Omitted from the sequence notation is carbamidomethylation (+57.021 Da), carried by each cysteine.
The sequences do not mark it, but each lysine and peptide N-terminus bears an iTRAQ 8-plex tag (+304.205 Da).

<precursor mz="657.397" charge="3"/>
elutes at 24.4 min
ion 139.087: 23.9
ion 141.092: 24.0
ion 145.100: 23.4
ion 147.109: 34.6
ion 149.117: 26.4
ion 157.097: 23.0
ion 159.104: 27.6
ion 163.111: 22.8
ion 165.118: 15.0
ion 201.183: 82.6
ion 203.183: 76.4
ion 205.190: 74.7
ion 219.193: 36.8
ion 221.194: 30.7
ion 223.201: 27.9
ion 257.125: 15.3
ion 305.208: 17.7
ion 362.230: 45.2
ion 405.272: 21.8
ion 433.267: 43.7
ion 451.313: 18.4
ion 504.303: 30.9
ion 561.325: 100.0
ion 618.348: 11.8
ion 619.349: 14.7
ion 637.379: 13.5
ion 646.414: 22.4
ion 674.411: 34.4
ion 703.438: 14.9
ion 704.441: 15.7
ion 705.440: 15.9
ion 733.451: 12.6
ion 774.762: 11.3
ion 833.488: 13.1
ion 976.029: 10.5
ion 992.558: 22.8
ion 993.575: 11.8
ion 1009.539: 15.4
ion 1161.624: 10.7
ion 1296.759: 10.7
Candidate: GAAGIP[Oxidation]GGKGEK
Est. probability: 0.70
Peaks accounted for: y1 451.31, y3 637.38, y7 1296.76, b1 362.23, b2 433.27, b3 504.30, b4 561.33, b5 674.41, a2 405.27, a5 646.41, cleaved tag 305.21

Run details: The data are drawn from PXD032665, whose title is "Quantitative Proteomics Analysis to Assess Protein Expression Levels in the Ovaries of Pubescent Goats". Sample from Capra hircus. Conditions of this sample: strain: Anhui white goat; material: ovary; itraq mix: prepubertal and pubertal ovaries. Digest: trypsin. These spectra were measured on Q Exactive HF.